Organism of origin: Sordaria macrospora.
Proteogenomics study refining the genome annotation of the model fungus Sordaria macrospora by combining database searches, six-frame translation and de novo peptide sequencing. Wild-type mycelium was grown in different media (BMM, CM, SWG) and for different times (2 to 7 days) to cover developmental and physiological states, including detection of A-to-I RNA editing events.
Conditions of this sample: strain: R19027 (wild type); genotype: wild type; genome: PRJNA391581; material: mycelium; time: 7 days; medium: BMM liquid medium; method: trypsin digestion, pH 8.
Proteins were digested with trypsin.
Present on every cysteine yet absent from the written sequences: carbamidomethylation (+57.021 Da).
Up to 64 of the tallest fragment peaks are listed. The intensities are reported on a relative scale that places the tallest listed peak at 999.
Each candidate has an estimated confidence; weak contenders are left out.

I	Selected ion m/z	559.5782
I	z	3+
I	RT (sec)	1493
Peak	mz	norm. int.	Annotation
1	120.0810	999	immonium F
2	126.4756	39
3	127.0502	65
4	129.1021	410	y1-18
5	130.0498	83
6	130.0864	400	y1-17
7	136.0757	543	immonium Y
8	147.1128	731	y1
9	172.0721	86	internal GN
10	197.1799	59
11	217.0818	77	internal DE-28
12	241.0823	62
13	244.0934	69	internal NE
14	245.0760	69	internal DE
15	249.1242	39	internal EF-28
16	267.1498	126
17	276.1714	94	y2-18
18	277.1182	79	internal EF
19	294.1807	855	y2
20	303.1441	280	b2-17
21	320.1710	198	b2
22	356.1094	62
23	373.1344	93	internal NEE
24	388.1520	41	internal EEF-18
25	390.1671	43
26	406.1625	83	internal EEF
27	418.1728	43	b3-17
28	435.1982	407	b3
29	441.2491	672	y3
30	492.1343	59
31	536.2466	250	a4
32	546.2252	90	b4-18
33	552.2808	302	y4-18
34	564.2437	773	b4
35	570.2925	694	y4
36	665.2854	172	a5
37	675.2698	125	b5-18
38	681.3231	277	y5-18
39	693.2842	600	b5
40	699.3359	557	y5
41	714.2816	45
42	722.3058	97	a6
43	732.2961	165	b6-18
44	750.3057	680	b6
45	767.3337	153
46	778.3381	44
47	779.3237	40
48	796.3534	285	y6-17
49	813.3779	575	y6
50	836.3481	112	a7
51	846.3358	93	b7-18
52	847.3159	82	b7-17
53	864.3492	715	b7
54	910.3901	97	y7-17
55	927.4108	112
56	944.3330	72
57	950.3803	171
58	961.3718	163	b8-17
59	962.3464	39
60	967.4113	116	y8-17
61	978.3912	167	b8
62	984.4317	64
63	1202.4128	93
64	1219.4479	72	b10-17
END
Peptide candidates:
#1 YRDEEGNNEEFFK: 0.99
Monoisotopic mass: 1675.7114 Da
Bond coverage: 11 of 12
Neutral mass: 1675.713 Da